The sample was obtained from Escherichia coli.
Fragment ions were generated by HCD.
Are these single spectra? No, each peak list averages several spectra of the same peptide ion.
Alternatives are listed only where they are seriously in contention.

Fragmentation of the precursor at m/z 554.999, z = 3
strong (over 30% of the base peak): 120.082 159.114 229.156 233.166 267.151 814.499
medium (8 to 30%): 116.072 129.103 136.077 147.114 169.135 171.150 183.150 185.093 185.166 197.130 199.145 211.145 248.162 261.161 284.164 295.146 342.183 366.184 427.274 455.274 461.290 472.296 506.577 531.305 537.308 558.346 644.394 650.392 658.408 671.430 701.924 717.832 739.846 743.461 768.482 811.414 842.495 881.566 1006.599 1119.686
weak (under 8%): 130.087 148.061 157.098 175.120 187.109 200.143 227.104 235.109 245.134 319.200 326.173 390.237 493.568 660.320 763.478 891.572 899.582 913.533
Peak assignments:
mz,ion
147.11,y1 +K
248.16,y2 +T
319.20,y3 +A
390.24,y4 +A
537.31,y5 +F
650.39,y6 +L
763.48,y7 +L
891.57,y8 +K
1006.60,y9 +D
1119.69,y10 +I
658.41,y12^2 +PV
701.92,y13^2 +S
261.16,b2 +LF
129.10,y1-H2O
130.09,y1-NH3
116.07,y2-NH3^2
187.11,y4-NH3^2
233.17,a2
284.16,internal-SPV
120.08,imm. F
Best candidate: LFSPVIDKLLFAATK
Est. probability: 99%
PTMs: none
Monoisotopic mass: 1661.9756 Da
Explained intensity: 36%
Source protein: Ras-like GTPase YcjX (ycjX, P76046)
Residues: 324-338
Order not shown by the fragments: L1-F2, P4-V5